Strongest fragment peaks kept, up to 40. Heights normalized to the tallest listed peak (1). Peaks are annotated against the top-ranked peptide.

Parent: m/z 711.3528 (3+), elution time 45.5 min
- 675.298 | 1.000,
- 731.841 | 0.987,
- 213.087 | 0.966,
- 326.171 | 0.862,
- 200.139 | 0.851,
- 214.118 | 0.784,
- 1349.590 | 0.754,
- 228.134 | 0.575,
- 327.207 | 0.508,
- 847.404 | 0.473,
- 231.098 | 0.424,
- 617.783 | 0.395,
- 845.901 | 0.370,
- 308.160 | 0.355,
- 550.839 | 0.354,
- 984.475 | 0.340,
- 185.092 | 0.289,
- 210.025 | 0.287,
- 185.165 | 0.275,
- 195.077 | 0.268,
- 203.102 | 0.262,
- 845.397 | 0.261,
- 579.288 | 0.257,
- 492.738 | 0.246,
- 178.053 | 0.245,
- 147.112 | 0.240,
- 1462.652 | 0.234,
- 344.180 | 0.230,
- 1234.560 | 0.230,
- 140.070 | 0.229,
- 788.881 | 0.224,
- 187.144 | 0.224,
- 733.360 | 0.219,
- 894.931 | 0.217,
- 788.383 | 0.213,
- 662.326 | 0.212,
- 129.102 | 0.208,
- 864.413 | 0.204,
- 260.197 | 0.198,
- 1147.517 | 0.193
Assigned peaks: 147.11 -> y1 +K, 260.20 -> y2 +L, 662.33 -> y5 +C[+57.0215]QN, 733.36 -> y6 +A, 847.40 -> y7 +N, 984.48 -> y8 +H, 492.74 -> y8^2, 1147.52 -> y9 +Y, 1234.56 -> y10 +S, 617.78 -> y10^2, 1349.59 -> y11 +N[+0.9840], 675.30 -> y11^2, 1462.65 -> y12 +I, 731.84 -> y12^2, 788.38 -> y13^2 +I, 845.40 -> y14^2 +N, 894.93 -> y15^2 +V, 231.10 -> b2 +ET, 344.18 -> b3 +I, 129.10 -> y1-H2O, 213.09 -> b2-H2O, 326.17 -> b3-H2O, 203.10 -> a2, 200.14 -> int(NI-CO), 214.12 -> int(VN), 228.13 -> int(NI), 788.88 -> y13^2 M+1, 845.90 -> y14^2 M+1
Top candidate: ETIVNIIN[+0.9840]SYHNAC[+57.0215]QNLK, 99%
Modifications: deamidation on N8 and carbamidomethylation on C14 | Chemical formula: C91H146N26O31S | Theoretical neutral mass: 2131.0368 Da | Explained intensity: 78% | Bond coverage: 14 of 17 | Precursor neutral mass: 2131.037 Da | Stretches of unproven order: E1-T2, C14-N16

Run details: The digest was prepared with trypsin. MS/MS on Q Exactive, fragmentation by HCD.